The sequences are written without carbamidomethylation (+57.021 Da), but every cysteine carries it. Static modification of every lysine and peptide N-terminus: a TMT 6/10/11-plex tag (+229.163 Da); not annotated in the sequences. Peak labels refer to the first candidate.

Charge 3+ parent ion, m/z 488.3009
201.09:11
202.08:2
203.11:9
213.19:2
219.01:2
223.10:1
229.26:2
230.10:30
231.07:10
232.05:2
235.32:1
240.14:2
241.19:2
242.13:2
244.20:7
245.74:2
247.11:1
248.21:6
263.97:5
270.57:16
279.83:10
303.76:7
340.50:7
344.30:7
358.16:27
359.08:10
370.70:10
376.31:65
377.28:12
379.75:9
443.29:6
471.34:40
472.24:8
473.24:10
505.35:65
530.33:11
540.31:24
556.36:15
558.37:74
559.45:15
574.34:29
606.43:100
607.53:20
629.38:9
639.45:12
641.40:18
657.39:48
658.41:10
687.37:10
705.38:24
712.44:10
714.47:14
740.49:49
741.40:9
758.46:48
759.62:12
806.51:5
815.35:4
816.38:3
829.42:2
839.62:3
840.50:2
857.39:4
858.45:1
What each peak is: 303.76 [y3++], 344.30 [y4-H2O++], 358.16 [b1+], 376.31 [y1+], 377.28 [y1+ isotope], 379.75 [b5++], 443.29 [a2+], 471.34 [b2+], 472.24 [b2+ isotope], 505.35 [y2+], 530.33 [a3+], 540.31 [b3-H2O+], 558.37 [b3+], 559.45 [b3+ isotope], 606.43 [y3+], 607.53 [y3+ isotope], 639.45 [b4-H2O+], 657.39 [b4+], 658.41 [b4+ isotope], 705.38 [y4+], 740.49 [b5-H2O+], 741.40 [b5-H2O+ isotope], 758.46 [b5+], 759.62 [b5+ isotope], 806.51 [y5+], 839.62 [b6-H2O+]
Suggested sequence: QLSVTVTEK
How sure: 0.99
Molecular formula: C59[13C]8H117N13[15N]2O20
Precursor error: +0.0 ppm
Explained intensity: 72%
Protein match: Unconventional myosin-Ia (Myo1a, O88329)
Residues: 994-1002
Observed mass: 1461.881 Da
Stretches of unproven order: none

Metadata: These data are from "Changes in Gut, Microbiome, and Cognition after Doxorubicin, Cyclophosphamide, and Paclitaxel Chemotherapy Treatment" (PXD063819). Sample origin: Mus musculus. Mice were treated with chemotherapy (doxorubicin, cyclophosphamide and paclitaxel) to relate intestinal inflammation, gut microbiome changes and cognitive changes. Proteins were quantified in one TMT multiplex combining treated and control samples, split into basic-pH super-fractions. The protease used was trypsin. MS instrument: Orbitrap Eclipse. Fragment masses are of low resolution, good to about 0.5 m/z.